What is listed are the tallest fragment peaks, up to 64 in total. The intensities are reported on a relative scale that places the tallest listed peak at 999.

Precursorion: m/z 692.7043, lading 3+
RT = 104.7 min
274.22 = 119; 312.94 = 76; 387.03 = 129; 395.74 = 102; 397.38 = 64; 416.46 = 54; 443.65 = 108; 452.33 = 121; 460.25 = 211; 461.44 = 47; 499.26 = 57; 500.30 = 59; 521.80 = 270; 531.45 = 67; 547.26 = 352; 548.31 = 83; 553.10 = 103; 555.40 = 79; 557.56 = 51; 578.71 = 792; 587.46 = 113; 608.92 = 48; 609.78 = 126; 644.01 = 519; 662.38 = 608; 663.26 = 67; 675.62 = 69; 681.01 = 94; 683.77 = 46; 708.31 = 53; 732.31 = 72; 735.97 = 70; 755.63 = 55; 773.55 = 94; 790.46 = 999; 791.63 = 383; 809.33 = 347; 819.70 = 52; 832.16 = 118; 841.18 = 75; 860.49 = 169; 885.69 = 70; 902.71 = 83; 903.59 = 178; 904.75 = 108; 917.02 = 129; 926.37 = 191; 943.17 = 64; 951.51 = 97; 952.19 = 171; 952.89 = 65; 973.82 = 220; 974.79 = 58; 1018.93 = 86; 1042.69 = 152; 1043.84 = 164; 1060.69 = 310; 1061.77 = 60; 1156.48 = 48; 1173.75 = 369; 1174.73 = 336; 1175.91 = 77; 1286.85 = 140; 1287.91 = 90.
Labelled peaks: 274.22 [y_2 +VR]; 460.25 [y_4 +GE]; 547.26 [y_5 +S]; 662.38 [y_6 +D]; 790.46 [y_7 +Q]; 395.74 [y_7++]; 903.59 [y_8 +L]; 452.33 [y_8++]; 608.92 [y_11++ +LSL]; 397.38 [b_4]; 860.49 [b_8]; 1060.69 [b_10 +LS]; 1173.75 [b_11 +L]; 587.46 [b_11++]; 1286.85 [b_12 +L]; 644.01 [b_12++]; 809.33 [b_15++ +QDS]; 951.51 [b_18++ +GEV]; 521.80 [b_10-H2O++]; 578.71 [b_11-H2O++]; 461.44 [y_4 isotope]; 548.31 [y_5 isotope]; 663.26 [y_6 isotope]; 791.63 [y_7 isotope]; 904.75 [y_8 isotope]; 1061.77 [b_10 isotope]; 1174.73 [b_11 isotope]; 1287.91 [b_12 isotope]
Best hit: LIGIQDGYLSLLQDSGEVR
Certainty: secure, 99%
Alternative assignments: -
Modified residues: none
Elemental formula: C91H150N24O31
Theoretical neutral mass: 2075.0899 Da
Bonds covered: 10 of 18
Organism: Homo sapiens

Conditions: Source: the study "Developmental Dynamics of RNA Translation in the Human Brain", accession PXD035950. The sample under study is from Homo sapiens. Peptides were generated by digestion with trypsin. Instrument: LTQ Orbitrap Velos, CID. Fragment tolerance: 0.5 m/z.